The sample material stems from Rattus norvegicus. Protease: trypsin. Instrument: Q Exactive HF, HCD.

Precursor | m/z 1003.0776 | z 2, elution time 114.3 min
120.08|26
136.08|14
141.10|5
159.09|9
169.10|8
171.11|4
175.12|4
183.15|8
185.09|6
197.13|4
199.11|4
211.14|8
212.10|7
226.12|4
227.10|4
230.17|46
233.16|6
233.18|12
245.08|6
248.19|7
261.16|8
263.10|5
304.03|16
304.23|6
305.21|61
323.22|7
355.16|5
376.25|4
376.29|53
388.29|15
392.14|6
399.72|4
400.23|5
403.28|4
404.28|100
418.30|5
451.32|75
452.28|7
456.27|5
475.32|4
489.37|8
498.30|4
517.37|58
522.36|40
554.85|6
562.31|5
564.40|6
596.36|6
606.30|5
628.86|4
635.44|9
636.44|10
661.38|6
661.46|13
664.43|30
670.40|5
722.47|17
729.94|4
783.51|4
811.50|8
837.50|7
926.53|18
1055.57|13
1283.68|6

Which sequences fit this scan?
[+304.2071]-VLFFDELDSIAK[+304.2071]
Conf.: secure, 99%

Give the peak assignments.
F immonium 120.08, internal LF-CO 233.16, internal DE 245.08, internal LF 261.16, internal FD 263.10, cleaved tag 305.21, a(1) 376.29, internal FDE 392.14, b(1) 404.28, y(1) 451.32, a(2) 489.37, b(2) 517.37, y(2) 522.36, y(3) 635.44, a(3) 636.44, b(3) 664.43, y(4) 722.47, a(4) 783.51, b(4) 811.50, y(5) 837.50, b(5) 926.53, b(6) 1055.57, b(8) 1283.68

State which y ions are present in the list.
y1, y2, y3, y4 and y5.